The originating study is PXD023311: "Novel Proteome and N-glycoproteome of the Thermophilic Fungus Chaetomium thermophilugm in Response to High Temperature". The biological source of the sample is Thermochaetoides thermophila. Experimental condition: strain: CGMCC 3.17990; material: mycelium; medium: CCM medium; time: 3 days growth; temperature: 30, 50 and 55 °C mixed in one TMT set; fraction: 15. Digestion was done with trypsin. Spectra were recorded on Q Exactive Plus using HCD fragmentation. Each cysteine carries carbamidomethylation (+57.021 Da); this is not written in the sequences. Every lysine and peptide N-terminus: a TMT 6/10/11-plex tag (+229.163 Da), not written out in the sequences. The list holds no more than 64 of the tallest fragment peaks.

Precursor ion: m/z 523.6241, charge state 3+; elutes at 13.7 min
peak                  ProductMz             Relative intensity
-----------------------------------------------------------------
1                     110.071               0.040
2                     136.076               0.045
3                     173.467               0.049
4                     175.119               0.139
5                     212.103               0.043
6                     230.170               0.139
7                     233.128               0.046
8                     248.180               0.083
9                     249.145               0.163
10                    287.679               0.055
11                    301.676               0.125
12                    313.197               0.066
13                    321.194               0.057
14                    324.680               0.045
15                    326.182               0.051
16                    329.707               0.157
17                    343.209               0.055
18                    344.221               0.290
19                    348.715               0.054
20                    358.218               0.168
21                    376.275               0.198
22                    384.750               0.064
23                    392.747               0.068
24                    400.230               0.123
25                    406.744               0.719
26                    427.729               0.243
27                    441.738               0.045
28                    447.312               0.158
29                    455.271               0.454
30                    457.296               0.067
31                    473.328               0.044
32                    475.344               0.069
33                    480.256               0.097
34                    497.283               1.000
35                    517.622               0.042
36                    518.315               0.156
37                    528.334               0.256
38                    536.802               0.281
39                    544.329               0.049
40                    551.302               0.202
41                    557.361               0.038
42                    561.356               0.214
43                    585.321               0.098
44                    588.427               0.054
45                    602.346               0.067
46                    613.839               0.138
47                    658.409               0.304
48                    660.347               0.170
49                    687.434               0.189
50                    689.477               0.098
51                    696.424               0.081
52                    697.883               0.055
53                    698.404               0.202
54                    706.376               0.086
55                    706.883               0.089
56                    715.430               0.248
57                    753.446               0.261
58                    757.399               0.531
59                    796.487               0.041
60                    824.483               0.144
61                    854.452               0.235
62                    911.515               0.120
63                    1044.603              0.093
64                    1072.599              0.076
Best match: RESLPPYPGPAR
Chance of being right: 0.90
PTMs: only the fixed ones | Calculated mass: 1567.8674 Da | Error: -10.8 ppm | Matched intensity: 59% | Protein match: Uncharacterized protein (CTHT_0006400, G0RYE4)
Annotation: 136.076 imm(Y) | 175.119 y1 | 230.170 whole tag | 249.145 y5^2 | 301.676 b3^2 | 326.182 y3-NH3 | 343.209 y3 | 358.218 b4^2 | 400.230 y4 | 406.744 b5^2 | 427.729 y8^2 | 455.271 b6^2 | 480.256 y5-NH3 | 497.283 y5 | 517.622 precursor-H2O^3 | 536.802 b7^2 | 602.346 b3 | 613.839 b9^2 | 660.347 y6 | 687.434 a4 | 697.883 b11^2 | 698.404 b4-NH3 | 715.430 b4 | 757.399 y7 | 854.452 y8 | 1044.603 a7 | 1072.599 b7